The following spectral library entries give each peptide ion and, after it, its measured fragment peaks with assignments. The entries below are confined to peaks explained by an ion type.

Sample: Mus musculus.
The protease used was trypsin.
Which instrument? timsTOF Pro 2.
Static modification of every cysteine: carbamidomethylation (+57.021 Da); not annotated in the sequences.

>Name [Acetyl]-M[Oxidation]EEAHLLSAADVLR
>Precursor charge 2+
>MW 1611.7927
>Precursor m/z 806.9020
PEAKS
387.270,45.0 [y3]
448.139,14.8 [b3]
547.813,8.1 [y10^2]
573.329,9.9 [y5]
583.332,18.4 [y11^2]
644.368,21.2 [y6]
656.234,26.6 [b5]
731.404,51.4 [y7]
741.318,9.5 [a6]
769.314,26.0 [b6]
774.901,94.9 [precursor-CH4SO^2]
775.405,100.0 [precursor-CH4SO^2+i]
797.898,12.5 [precursor-H2O^2]
798.394,14.2 [precursor-NH3^2]
818.399,10.0 [b7-CH4SO]
826.481,6.9 [y8-H2O]
844.488,77.6 [y8]
882.399,19.4 [b7]
957.568,56.9 [y9]
1094.634,21.4 [y10]
Chance of being right: 99%